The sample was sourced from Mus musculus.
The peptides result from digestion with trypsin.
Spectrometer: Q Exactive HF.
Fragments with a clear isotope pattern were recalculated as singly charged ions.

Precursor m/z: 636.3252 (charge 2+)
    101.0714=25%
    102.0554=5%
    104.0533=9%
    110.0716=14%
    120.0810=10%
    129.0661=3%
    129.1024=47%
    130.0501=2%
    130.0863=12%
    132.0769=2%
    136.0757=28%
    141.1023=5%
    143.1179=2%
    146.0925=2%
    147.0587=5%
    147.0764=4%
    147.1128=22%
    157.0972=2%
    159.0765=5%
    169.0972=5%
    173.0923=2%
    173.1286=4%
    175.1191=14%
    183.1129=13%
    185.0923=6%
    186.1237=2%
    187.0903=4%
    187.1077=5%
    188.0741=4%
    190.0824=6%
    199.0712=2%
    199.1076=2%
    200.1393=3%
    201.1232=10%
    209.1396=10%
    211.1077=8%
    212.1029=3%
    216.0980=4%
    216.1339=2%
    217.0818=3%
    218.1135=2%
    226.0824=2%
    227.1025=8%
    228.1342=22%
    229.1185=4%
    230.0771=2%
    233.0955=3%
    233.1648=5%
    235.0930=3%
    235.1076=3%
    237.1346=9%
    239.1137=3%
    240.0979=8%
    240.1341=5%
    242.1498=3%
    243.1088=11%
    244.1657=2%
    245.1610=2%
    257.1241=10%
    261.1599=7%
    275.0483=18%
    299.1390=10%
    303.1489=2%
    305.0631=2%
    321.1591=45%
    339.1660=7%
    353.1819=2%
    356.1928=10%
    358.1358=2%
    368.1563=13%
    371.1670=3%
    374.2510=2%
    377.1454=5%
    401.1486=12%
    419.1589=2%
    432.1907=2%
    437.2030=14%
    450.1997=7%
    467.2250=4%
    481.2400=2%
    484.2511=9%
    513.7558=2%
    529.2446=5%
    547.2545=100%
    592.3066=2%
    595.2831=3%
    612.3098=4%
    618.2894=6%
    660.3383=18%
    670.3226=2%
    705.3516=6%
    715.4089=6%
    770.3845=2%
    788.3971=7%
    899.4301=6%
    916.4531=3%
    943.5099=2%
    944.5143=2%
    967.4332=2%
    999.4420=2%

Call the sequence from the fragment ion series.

The precursor is at m/z 636.3252, its charge is 2+, and its neutral mass is 1270.636 Da.

y ladder, starting at 19.018 for water plus a proton, read from the C-terminus:
y1 147.1128: +128.0950 = K
y ion 321.1591: +174.0463 = perhaps S + S
y ion 450.1997: +129.0406 = E
y ion 547.2545: +97.0548 = P
y ion 660.3383: +113.0838 = L/I
y ion 788.3971: +128.0588 = Q
y ion 916.4531: +128.0560 = Q
What is left from the last y ion to MH+: 355.19 = a stretch of undetermined residues

Start at 1.007 (a proton) and follow the b series from the N-terminus:
b2 228.1342: +227.1269 = a gap that may be A + R, or L/I + N, or Q + V (this step gives no order)
b3 356.1928: +128.0586 = Q
b4 484.2511: +128.0583 = Q
b5 612.3098: +128.0587 = Q

Combined: [gap 227.1269]QQQLPE[gap 174.0463]K. These steps give only the mass of each gap. Each L may be isoleucine.

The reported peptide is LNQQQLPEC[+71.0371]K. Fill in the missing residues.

- LN: calculated 227.127, observed 227.1269
- C[+71.0371]: calculated 174.046, observed 174.0463
The peptide's calculated mass is 1270.634 Da.

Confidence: strong
Annotated peaks: [(547.2545, "y4"), (129.1024, "y1-H2O"), (321.1591, "y2"), (101.0714, "immonium Q"), (228.1342, "b2"), (147.1128, "y1"), (660.3383, "y5"), (130.0863, "y1-NH3"), (401.1486, "internal PEC[+71.0371]"), (356.1928, "b3"), (484.2511, "b4"), (211.1077, "b2-NH3"), (450.1997, "y3"), (339.1660, "b3-NH3"), (788.3971, "y6"), (899.4301, "y7-NH3"), (529.2446, "y4-H2O"), (102.0554, "immonium E"), (612.3098, "b5"), (467.2250, "b4-NH3"), (371.1670, "internal NQQ"), (200.1393, "a2"), (595.2831, "b5-NH3"), (916.4531, "y7"), (770.3845, "y6-H2O"), (303.1489, "y2-H2O"), (432.1907, "y3-H2O"), (513.7558, "y8-H2O²⁺")]